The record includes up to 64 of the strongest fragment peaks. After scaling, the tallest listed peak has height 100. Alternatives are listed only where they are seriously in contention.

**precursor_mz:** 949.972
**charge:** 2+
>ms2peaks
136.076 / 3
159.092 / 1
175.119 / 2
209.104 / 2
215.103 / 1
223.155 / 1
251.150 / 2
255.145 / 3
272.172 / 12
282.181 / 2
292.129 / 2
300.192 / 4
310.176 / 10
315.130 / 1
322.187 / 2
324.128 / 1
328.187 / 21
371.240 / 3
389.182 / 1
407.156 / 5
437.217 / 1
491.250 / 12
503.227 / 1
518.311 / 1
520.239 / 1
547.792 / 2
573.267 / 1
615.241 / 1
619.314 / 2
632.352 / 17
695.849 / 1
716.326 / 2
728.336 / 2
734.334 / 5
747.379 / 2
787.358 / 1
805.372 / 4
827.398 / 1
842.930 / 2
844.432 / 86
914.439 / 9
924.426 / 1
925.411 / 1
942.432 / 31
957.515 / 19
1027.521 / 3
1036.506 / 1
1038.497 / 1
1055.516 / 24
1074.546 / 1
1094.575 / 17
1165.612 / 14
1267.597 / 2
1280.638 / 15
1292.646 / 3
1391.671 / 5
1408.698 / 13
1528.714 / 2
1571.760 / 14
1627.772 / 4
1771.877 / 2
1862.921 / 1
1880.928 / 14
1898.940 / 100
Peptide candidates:
- (fo)-VSLYQDAHIPDNFVPR (0.75)
- VS(fo)LYQDAHIPDNFVPR (0.10)
- none of these (0.15)
Measured neutral mass: 1897.929 Da
Marked peaks (best match): parent (1898.940) | y7 (844.432) | b8 (942.432) | b9 (1055.516) | b3 (328.187) | y8 (957.515) | y5 (632.352) | y9 (1094.575) | y11 (1280.638) | y10 (1165.612) | y13 (1571.760) | y12 (1408.698) | b4 (491.250) | y2 (272.172) | b3-H2O (310.176) | a8 (914.439) | y12-NH3 (1391.671) | int(YQD) (407.156) | b6 (734.334) | b7 (805.372) | b14 (1627.772) | a3 (300.192) | a9 (1027.521) | y2-NH3 (255.145) | immonium Y (136.076) | y3 (371.240) | b11 (1267.597) | y6 (747.379) | b13 (1528.714) | int(AHI) (322.187) | y15 (1771.877) | y9++ (547.792) | y1 (175.119) | int(HI) (251.150) | int(AH) (209.104) | int(YQ) (292.129) | b5 (619.314) | b6-H2O (716.326) | y14++ (842.930) | int(DAH) (324.128) | y12-H2O++ (695.849) | int(QDA) (315.130) | b2 (215.103) | int(HI-CO) (223.155) | b8-NH3 (925.411) | int(PDNFV) (573.267) | y4 (518.311) | b9-NH3 (1038.497) | y7-NH3 (827.398) | b7-H2O (787.358) | b8-H2O (924.426) | int(DAHI) (437.217) | int(LYQD) (520.239)

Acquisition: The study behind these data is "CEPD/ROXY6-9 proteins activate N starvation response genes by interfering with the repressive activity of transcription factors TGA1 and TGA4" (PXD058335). Taxon: Arabidopsis thaliana. Conditions of this sample: strain: Col-0; material: root; treatment: biotin 150 µM, 1 h; extract: streptavidin pull-down of biotinylated proteins. enzyme=trypsin. The spectra were recorded on Q Exactive HF. The software merged each recognised isotope cluster into one peak at charge 1.